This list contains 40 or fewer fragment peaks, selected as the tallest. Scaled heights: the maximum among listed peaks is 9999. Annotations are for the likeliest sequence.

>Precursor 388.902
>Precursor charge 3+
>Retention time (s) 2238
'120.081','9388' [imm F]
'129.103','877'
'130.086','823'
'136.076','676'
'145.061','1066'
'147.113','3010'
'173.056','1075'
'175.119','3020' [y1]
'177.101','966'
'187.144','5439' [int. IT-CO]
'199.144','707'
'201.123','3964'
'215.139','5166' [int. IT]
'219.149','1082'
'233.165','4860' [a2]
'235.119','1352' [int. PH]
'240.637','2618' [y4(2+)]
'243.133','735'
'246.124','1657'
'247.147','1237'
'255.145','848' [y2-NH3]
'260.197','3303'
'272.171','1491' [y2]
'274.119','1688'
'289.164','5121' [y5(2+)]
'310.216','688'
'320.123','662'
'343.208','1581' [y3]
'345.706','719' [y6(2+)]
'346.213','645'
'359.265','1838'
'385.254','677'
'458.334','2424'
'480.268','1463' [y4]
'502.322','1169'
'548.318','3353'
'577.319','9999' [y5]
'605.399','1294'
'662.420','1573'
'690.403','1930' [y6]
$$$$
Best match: FITLLPHAPR
Assignment confidence: 99%
Close rivals: n/a
PTMs: none; Chemical formula: C56H89N15O12; Calculated mass: 1163.6815 Da; Share of listed intensity explained: 60%; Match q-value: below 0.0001; Protein: Cytochrome P450 2W1 (CYP2W1, F1MXW1); Residues: 454-463; Observed mass: 1163.684 Da

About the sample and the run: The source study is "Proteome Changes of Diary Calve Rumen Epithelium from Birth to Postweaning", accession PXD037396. Sample origin: Bos taurus. Enzyme: trypsin. Tandem mass spectra were obtained on Q Exactive HF by means of HCD fragmentation.